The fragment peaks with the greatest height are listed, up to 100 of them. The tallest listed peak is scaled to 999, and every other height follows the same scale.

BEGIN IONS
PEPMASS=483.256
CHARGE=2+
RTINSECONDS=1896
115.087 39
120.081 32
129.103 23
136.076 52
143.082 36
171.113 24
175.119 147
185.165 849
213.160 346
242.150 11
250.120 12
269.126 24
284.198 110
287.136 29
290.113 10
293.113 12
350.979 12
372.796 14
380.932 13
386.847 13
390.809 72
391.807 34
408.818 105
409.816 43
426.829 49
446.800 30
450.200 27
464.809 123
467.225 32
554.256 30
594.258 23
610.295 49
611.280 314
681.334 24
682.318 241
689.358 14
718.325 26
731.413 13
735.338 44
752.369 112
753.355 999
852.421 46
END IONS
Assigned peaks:
115.09  int AA-CO
136.08  Y immonium
143.08  int AA
171.11  int VA
175.12  y1
185.17  a2
213.16  b2
242.15  int VAA
284.20  b3
287.14  y2-NH3
293.11  int YQ[+0.9840]
450.20  y3-NH3
467.23  y3
554.26  y4
594.26  y5-NH3
611.28  y5
682.32  y6
735.34  y7-H2O
753.36  y7
852.42  y8
Leading candidate: LVAAGSYQ[+0.9840]R
Match probability: 0.99
Formula: C42H68N12O14 | Calculated monoisotopic mass: 964.4978 Da | Bond coverage: 7 of 8 | Source protein: Polyamine-modulated factor 1 (PMF1, Q6P1K2) | Location: 49-57 | Species: Homo sapiens | Order taken from the database: Y7-Q8

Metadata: The material is from Homo sapiens. Proteolytic enzyme: trypsin. Peptides were fragmented with HCD.